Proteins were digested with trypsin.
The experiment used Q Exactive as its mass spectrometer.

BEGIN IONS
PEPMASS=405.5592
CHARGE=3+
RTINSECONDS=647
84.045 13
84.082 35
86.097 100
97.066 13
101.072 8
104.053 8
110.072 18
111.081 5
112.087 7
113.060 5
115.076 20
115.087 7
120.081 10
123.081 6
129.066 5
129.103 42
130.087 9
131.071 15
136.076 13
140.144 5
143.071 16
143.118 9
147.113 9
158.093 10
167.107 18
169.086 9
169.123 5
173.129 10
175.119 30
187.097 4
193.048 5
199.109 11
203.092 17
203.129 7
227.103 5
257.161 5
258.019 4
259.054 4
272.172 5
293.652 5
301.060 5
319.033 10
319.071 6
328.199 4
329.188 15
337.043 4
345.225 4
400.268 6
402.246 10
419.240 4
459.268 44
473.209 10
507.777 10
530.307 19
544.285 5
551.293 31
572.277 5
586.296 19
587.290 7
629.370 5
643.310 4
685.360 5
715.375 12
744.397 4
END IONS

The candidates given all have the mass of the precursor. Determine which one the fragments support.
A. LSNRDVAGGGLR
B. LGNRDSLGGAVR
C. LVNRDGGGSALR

Option: A; peptide: LSNRDVAGGGLR. Tally of matched b and y ions: 12 for A, 6 for B and 2 for C.

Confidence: secure, 99%
Assigned peaks: immonium L/I 86.097 | immonium R-NH3 112.087 | y1-NH3 158.093 | a2 173.129 | y1 175.119 | b5++ 293.652 | y3-NH3 328.199 | y3 345.225 | y4 402.246 | y5 459.268 | int(SNRD) 473.209 | y10++ 507.777 | y6 530.307 | y11++ 551.293 | b5 586.296 | y7 629.370 | b6 685.360 | y8 744.397